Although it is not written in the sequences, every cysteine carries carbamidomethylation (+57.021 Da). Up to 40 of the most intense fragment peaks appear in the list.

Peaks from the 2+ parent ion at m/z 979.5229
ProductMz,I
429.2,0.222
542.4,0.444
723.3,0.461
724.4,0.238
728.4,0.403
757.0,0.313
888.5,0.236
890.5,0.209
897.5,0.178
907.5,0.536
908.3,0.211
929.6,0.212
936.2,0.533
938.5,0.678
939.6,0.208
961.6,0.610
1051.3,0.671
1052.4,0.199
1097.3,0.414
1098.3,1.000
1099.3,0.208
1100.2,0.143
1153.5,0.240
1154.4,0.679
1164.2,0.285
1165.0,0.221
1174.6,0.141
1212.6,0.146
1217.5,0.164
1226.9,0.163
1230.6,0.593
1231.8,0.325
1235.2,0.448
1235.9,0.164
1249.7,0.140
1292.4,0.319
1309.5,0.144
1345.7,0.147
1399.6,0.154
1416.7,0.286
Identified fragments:
723.3 y7
907.5 y9
1230.6 y12
1416.7 y13
429.2 b4
542.4 b5
728.4 b6
938.5 b8
1051.3 b9
890.5 y9-NH3
1212.6 y12-H2O
724.4 y7 isotope
908.3 y9 isotope
939.6 b8 isotope
1052.4 b9 isotope
1231.8 y12 isotope
Putative IDs:
#1 [+27.9949]-ITGEIWPLILAGGNSNFK (confidence 0.40)
Neutral mass: 1957.031 Da

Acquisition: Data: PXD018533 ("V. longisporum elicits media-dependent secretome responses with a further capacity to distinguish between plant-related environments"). Origin (species): Verticillium longisporum. The sample: strain: Vl43; material: culture supernatant (exoproteome); medium: simulated xylem medium; time: 4 days in test medium after 4 days pre-culture. Protease used: trypsin. Spectra were acquired by CID fragmentation; the instrument was LTQ Orbitrap Velos. The fragment scans are low resolution (about ±0.5 m/z).